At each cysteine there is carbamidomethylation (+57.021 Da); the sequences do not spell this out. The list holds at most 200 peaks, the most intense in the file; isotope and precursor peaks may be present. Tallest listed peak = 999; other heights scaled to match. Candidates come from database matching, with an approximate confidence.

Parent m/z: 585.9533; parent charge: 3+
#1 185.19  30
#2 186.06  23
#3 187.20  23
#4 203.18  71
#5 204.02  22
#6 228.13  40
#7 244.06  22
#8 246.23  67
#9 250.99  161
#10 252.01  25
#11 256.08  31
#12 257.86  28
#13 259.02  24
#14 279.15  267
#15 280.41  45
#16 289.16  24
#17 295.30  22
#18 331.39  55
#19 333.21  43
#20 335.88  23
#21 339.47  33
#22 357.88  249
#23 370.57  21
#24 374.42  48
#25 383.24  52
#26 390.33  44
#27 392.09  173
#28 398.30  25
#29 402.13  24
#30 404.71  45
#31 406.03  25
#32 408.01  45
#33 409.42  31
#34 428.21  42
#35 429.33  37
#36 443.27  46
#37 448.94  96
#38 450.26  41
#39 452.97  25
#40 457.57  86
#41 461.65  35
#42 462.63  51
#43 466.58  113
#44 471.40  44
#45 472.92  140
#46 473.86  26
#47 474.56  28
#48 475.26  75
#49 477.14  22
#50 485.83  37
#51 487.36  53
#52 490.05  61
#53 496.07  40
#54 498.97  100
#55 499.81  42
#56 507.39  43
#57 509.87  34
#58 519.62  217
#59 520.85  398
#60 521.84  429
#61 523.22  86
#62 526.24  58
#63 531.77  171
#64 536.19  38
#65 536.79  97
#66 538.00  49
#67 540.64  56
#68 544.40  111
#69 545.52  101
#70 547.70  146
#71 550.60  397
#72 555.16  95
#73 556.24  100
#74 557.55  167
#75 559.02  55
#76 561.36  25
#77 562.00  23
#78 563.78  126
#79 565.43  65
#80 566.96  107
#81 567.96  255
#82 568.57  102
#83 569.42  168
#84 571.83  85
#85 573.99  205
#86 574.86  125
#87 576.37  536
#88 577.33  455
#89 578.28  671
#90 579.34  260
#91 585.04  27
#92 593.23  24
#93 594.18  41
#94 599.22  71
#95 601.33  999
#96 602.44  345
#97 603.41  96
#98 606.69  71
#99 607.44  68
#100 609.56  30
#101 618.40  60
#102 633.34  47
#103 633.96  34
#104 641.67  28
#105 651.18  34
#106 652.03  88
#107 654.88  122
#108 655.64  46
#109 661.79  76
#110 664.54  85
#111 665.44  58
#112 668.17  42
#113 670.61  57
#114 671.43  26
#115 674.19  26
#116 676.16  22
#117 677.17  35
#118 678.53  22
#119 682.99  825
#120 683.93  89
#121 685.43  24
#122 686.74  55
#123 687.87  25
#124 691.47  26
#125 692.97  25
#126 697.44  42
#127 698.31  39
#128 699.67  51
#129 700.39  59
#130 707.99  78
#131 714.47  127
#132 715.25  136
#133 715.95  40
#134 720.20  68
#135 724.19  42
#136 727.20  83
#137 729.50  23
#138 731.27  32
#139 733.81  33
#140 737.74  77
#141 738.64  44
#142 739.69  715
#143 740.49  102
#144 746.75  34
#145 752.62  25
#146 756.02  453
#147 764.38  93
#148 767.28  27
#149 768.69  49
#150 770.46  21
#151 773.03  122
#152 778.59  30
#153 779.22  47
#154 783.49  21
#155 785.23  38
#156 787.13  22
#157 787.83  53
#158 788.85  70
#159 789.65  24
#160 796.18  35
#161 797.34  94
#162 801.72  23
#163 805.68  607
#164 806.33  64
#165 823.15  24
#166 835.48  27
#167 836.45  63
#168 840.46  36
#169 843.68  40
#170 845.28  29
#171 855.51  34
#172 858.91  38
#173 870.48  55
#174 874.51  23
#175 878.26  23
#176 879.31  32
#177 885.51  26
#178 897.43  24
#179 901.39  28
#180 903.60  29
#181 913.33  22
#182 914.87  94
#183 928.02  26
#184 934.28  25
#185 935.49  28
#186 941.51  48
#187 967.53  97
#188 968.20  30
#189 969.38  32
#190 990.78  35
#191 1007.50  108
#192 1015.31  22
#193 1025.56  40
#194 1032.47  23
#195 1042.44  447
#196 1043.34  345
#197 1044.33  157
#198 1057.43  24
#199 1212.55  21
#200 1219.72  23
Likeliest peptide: DYIGEGDYELGNALVK (99%)
PTMs: none
Formula: C78H118N18O28
Calculated mass: 1754.8363 Da
Matched intensity: 37%
Measured neutral mass: 1754.838 Da
Stretches of unproven order: D1-Y2, G4-E9, N12-L14
Peak labels: 246.23 y2 | 279.15 b2 | 357.88 y7++ | 392.09 b3 | 521.84 b9++ | 544.40 y5 | 569.42 b10-H2O++ | 578.28 b5 or b10++ | 601.33 y6 | 602.44 y6 iso1 | 682.99 y13++ | 714.47 y7 | 739.69 y14++ | 756.02 b14++ | 805.68 b15++ | 1042.44 b9 | 1043.34 b9 iso1 | 1212.55 b11

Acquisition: Sampled organism(s): Eubacterium limosum. The sample: strain: ATCC 8486; genome: CP019962.1; material: cells; treatment: gamma-butyrobetaine as growth substrate; dose: 50 mM; medium: defined anaerobic low salt medium. The proteins underwent trypsin digestion. The measurements were made on Orbitrap Fusion. Fragment m/z values are accurate only to about 0.5.